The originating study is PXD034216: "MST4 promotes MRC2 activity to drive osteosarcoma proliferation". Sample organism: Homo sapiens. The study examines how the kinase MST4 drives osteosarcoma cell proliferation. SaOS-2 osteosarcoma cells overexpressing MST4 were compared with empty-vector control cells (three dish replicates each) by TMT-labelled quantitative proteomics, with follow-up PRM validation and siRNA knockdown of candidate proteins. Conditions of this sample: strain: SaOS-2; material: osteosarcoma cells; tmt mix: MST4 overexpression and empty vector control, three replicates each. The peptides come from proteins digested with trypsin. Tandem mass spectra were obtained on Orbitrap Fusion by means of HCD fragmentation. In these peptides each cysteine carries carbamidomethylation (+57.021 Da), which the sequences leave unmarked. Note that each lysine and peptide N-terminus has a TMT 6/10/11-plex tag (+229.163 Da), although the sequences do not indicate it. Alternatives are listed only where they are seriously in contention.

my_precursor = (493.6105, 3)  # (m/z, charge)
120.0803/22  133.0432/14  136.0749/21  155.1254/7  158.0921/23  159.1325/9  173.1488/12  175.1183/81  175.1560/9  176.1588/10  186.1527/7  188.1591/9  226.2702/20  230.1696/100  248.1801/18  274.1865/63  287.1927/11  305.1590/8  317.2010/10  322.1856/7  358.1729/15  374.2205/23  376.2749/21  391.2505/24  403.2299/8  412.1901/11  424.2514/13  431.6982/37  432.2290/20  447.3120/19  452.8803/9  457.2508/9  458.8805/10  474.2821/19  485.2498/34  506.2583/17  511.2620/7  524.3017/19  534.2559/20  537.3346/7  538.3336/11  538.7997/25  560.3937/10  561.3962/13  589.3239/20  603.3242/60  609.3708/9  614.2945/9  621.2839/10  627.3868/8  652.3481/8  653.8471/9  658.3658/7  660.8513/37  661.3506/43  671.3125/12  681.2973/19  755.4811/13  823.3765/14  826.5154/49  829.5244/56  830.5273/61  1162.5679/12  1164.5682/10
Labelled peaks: 158.0921 is y1-NH3, 175.1183 is y1, 230.1696 is tag ion, 274.1865 is y2, 317.2010 is b1, 403.2299 is y3, 432.2290 is b2, 474.2821 is b5++, 524.3017 is y7++, 538.7997 is b6++, 603.3242 is b7++
Proposed sequence: SDSAKEEVR
Reliability: high
PTMs: only the fixed ones
Elemental formula: C56[13C]8H109N15[15N]2O22
Precursor error: -3.1 ppm
Cleavages seen: 6 of 8
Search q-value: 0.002
Protein: Torsin-1A-interacting protein 1 (TOR1AIP1, Q5JTV8)
Organism: Homo sapiens
Order not fixed by the main ion series: S3-K5